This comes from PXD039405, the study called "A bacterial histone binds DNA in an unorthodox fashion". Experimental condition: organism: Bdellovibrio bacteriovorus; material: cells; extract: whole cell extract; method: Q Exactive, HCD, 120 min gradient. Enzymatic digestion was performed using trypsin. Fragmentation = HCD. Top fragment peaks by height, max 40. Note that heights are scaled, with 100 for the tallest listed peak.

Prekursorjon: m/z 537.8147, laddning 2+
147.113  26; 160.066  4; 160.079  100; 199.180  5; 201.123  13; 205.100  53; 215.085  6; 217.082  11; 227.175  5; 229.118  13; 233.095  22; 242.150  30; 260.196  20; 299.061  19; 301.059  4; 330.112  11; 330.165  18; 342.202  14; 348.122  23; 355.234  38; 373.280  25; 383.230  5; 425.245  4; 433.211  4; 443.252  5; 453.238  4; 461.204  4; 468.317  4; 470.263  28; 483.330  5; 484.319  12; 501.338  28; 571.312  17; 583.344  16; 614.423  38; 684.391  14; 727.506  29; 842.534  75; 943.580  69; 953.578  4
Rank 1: MTDLLQLLK, probability 99%
PTMs: none | Elemental formula: C48H87N11O14S | Error: -0.6 ppm | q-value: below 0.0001 | Protein: ATP-dependent DNA helicase RecQ (recQ, Q6MP76) | Protein positions: 1-9
Peak identities: [(147.11, "y1"), (199.18, "int(LL-CO)"), (201.12, "int(DL-CO)"), (205.10, "a2"), (215.09, "b2-H2O"), (217.08, "int(TD)"), (227.18, "int(LL)"), (229.12, "int(DL)"), (233.10, "b2"), (242.15, "int(LQ)"), (260.20, "y2"), (330.11, "b3-H2O"), (330.17, "int(TDL)"), (342.20, "int(DLL)"), (348.12, "b3"), (355.23, "int(LLQ)"), (373.28, "y3"), (433.21, "a4"), (443.25, "int(TDLL)"), (461.20, "b4"), (468.32, "int(LLQL)"), (470.26, "int(DLLQ)"), (483.33, "y4-H2O"), (501.34, "y4"), (614.42, "y5"), (727.51, "y6"), (842.53, "y7"), (943.58, "y8")]